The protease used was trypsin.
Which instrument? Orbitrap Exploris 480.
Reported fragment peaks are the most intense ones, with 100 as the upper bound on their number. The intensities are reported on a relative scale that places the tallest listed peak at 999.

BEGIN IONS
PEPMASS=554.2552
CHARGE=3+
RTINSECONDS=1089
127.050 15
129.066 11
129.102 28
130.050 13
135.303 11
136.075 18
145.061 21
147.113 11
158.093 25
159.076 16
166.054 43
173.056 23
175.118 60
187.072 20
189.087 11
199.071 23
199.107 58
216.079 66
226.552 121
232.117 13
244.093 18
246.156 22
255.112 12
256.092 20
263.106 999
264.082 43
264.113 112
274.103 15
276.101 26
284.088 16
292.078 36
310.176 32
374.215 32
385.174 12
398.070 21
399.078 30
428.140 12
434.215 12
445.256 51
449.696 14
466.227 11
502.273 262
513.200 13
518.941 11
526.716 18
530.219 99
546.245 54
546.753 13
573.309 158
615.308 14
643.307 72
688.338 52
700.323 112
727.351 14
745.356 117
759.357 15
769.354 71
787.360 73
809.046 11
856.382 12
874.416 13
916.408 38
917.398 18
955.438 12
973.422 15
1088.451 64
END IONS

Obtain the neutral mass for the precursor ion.
The expression (m/z − 1.00728) × 3 evaluates to 1659.744 Da.

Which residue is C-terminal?
R, that is, arginine.

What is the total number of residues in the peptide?
16 residues.

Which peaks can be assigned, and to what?
127.050 is internal GS-H2O, 129.066 is internal AG, 145.061 is internal GS, 158.093 is y1-NH3+, 159.076 is internal EG-CO, 173.056 is internal GD, 175.118 is y1+, 187.072 is internal EG, 244.093 is internal GDA, 246.156 is y2+, 255.112 is b2-NH3+, 256.092 is internal GSE-H2O, 274.103 is internal GSE, 374.215 is y3+, 385.174 is b7-H2O++, 445.256 is y4+, 449.696 is b8-H2O++, 502.273 is y5+, 513.200 is b4-NH3+, 530.219 is b4+, 573.309 is y6+, 615.308 is a5+, 643.307 is b5+, 688.338 is y7+, 700.323 is b6+, 727.351 is y8-H2O+, 745.356 is y8+, 769.354 is b7-H2O+, 787.360 is b7+, 856.382 is y9-H2O+, 874.416 is y9+, 916.408 is b8+, 973.422 is b9+, 1088.451 is b10+

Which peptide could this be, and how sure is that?
DREEIGSEGDAGAQAR
Conf.: 99%

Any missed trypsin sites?
1 missed: after R2.

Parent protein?
M18 family aminopeptidase (Ferpe_0782, H9UBK6), residues 273 to 288.

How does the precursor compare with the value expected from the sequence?
Calculated m/z 554.2556 implies an error of -0.7 ppm.